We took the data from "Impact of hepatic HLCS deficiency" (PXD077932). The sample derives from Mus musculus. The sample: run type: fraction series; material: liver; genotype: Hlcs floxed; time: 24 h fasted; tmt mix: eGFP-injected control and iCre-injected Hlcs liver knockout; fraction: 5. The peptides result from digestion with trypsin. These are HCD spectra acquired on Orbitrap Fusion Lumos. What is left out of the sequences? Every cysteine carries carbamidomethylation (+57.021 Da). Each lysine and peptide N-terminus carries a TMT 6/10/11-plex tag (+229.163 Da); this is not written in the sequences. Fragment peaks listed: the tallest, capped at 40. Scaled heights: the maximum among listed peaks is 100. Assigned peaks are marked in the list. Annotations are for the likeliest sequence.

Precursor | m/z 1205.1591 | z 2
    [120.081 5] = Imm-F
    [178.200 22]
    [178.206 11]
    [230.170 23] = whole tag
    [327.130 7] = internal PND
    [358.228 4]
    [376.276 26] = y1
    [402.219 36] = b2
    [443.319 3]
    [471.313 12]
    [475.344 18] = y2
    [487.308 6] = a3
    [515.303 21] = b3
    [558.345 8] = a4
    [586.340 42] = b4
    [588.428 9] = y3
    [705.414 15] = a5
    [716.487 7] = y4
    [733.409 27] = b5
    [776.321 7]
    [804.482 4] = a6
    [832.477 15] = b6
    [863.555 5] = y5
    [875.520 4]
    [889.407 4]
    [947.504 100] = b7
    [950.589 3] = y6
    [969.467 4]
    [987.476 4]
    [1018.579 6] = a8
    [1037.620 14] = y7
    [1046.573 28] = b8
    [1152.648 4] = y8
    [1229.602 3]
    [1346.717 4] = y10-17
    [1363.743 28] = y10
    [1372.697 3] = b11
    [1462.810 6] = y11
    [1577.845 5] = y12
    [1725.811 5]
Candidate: GDLAFVDVPNDSSFQIVK
Confidence: confident
Modifications: only the fixed ones
Molecular formula: C104[13C]8H175N23[15N]2O33
Mass error: +1.8 ppm
Explained intensity: 85%
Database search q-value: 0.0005
Source protein: Arginase-1 (Arg1, Q61176)
Taxon: Mus musculus
Residues whose order the peaks leave open: G1-D2, P9-N10